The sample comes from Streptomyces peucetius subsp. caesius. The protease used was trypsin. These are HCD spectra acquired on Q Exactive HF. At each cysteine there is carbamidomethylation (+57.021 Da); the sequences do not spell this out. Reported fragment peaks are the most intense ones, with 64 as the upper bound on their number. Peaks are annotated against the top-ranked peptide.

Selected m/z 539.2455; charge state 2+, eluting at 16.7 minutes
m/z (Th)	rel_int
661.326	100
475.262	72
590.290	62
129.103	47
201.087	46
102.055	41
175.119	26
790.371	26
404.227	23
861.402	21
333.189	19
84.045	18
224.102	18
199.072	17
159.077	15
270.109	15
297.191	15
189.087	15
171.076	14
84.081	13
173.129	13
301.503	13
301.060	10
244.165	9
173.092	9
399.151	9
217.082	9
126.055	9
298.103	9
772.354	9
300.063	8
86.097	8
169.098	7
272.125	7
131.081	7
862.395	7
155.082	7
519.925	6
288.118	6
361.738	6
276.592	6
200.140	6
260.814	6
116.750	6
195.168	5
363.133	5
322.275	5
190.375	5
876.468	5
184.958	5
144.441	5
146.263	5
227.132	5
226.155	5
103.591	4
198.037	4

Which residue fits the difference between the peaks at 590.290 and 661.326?
Observed 71.036, residue mass 71.037, matched to alanine (A).

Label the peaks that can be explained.
y1 +R 175.12 | y3 +SA 333.19 | y4 +A 404.23 | y5 +A 475.26 | y6 +D 590.29 | y7 +A 661.33 | y8 +E 790.37 | y9 +A 861.40 | b2 +ES 217.08 | b3 +A 288.12 | y8-H2O 772.35 | b2-H2O 199.07 | b3-H2O 270.11 | b4-H2O 399.15 | a1 102.06 | a2 189.09 | int SA-CO 131.08 | int SA 159.08 | int AE-CO 173.09 | int AE 201.09 | int AEA 272.13 | immonium E-H2O 84.05

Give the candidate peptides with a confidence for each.
ESAEADAASAR
Conf.: 99%

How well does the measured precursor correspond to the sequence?
Calc. m/z 539.2440, error +2.8 ppm.

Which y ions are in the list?
y1, y3, y4, y5, y6, y7, y8 and y9.

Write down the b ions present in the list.
b2 and b3.